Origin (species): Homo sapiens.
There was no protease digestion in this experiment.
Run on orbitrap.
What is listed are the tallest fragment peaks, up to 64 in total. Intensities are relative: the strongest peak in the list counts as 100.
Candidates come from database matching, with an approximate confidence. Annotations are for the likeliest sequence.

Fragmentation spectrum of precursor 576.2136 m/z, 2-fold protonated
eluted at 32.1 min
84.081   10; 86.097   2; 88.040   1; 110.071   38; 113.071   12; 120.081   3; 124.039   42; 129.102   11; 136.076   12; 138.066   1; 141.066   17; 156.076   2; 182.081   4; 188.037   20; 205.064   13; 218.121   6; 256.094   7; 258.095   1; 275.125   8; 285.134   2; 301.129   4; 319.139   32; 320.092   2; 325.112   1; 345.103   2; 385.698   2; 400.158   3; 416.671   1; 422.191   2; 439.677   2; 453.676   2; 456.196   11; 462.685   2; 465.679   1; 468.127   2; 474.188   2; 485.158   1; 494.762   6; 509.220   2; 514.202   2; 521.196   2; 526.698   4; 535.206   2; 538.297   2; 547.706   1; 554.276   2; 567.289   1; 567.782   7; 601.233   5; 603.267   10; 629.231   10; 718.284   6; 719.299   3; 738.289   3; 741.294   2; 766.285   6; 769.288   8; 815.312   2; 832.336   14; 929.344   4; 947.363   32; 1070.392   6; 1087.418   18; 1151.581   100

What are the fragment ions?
[(182.081, "y(1)"), (319.139, "y(2)"), (456.196, "y(3)"), (603.267, "y(4)"), (718.284, "y(5)"), (832.336, "y(6)"), (416.671, "y(6)(2+)"), (947.363, "y(7)"), (474.188, "y(7)(2+)"), (547.706, "y(8)(2+)"), (205.064, "b(2)"), (320.092, "b(3)"), (301.129, "y(2)-H2O"), (815.312, "y(6)-NH3"), (929.344, "y(7)-H2O"), (141.066, "b(2)-CH4SO"), (256.094, "b(3)-CH4SO"), (485.158, "b(5)-CH4SO"), (769.288, "b(7)-CH4SO"), (345.103, "internal-DND"), (400.158, "internal-DFH"), (422.191, "internal-FHH"), (514.202, "internal-NDFH"), (88.040, "imm. D"), (110.071, "imm. H"), (120.081, "imm. F"), (136.076, "imm. Y")]

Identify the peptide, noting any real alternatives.
GM[Oxidation]DNDFHHY
P(correct): 0.99

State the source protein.
Exosome complex exonuclease RRP44 (DIS3, Q9Y2L1), residues 757 to 765.